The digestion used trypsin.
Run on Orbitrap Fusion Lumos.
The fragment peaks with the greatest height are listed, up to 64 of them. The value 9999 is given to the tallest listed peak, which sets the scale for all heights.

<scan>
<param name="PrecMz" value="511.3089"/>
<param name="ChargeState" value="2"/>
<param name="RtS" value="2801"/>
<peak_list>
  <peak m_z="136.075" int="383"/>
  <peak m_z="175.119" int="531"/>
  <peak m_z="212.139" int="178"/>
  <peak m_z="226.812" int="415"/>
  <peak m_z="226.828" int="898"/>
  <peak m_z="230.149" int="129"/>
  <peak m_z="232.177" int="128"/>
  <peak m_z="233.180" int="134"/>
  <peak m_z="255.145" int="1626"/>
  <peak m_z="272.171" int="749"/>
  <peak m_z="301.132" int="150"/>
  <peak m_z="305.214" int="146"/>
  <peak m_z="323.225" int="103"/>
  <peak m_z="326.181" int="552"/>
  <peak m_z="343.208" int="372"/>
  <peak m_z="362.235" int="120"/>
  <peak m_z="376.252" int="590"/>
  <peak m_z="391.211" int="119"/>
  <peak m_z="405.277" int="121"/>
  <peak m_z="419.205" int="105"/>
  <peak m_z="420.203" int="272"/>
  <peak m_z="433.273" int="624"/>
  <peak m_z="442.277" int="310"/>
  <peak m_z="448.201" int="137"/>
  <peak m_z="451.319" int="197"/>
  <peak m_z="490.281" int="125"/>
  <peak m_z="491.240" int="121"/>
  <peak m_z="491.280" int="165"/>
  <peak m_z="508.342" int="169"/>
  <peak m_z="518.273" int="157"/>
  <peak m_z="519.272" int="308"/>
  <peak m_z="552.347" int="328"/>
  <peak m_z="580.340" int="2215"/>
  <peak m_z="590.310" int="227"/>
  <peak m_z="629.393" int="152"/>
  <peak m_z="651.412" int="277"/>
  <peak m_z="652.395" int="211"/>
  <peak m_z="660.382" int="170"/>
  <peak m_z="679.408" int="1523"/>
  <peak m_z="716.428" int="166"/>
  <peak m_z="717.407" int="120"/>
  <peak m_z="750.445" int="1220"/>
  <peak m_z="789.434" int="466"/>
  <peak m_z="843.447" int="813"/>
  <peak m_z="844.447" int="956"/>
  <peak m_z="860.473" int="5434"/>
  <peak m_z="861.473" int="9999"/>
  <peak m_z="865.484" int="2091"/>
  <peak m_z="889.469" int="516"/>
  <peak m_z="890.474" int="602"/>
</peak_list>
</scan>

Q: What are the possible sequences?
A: [TMTpro]-GAFVAPR (99%)

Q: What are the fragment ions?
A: {"y1": 175.119, "y2-NH3": 255.145, "y2": 272.171, "cleaved tag": 305.214, "y3-NH3": 326.181, "y3": 343.208, "b1": 362.235, "a2": 405.277, "b2": 433.273, "y4": 442.277, "a3": 552.347, "b3": 580.340, "a4": 651.412, "y6": 660.382, "b4": 679.408, "b5": 750.445}

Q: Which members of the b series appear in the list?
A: b1, b2, b3, b4 and b5.

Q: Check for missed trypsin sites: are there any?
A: No.

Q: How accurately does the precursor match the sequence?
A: Theory gives m/z 511.3093; the error is then -0.8 ppm.